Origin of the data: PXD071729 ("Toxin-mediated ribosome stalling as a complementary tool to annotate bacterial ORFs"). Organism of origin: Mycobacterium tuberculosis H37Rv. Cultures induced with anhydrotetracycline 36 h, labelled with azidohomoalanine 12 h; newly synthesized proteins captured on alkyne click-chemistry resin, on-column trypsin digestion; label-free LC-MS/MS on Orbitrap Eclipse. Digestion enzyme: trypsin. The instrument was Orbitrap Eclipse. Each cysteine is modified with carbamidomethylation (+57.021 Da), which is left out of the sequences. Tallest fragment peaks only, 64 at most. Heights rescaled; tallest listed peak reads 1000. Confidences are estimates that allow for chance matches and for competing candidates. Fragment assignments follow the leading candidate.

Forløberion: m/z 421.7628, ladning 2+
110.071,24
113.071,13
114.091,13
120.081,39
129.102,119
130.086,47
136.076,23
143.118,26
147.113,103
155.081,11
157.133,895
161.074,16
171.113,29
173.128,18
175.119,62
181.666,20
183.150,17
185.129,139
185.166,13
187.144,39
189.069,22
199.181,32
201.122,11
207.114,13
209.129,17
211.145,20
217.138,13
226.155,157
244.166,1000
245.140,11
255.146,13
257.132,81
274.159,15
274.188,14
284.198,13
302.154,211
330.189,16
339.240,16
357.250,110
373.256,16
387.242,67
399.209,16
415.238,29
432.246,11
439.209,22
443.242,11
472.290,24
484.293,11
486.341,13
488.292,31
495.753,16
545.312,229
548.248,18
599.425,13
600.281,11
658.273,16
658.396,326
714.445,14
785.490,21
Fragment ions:
147.113,y1
244.166,y2
357.250,y3
488.292,y4
545.312,y5
658.396,y6
185.129,b2
129.102,y1-H2O
130.086,y1-NH3
226.155,y2-H2O
339.240,y3-H2O
157.133,a2
143.118,internal LG-CO
161.074,internal GM-CO
171.113,internal LG
183.150,internal LP-CO
189.069,internal GM
211.145,internal LP
284.198,internal ILG
302.154,internal LGM
399.209,internal GMLP
415.238,internal ILGM
Leading candidate: AILGMLPK
Confidence in the match: 99%
Monoisotopic mass: 841.5095 Da; Source protein: Large ribosomal subunit protein uL13 (rplM, P9WHE1); Position in protein: 104-111; Protein's organism: Mycobacterium tuberculosis; Precursor neutral mass: 841.511 Da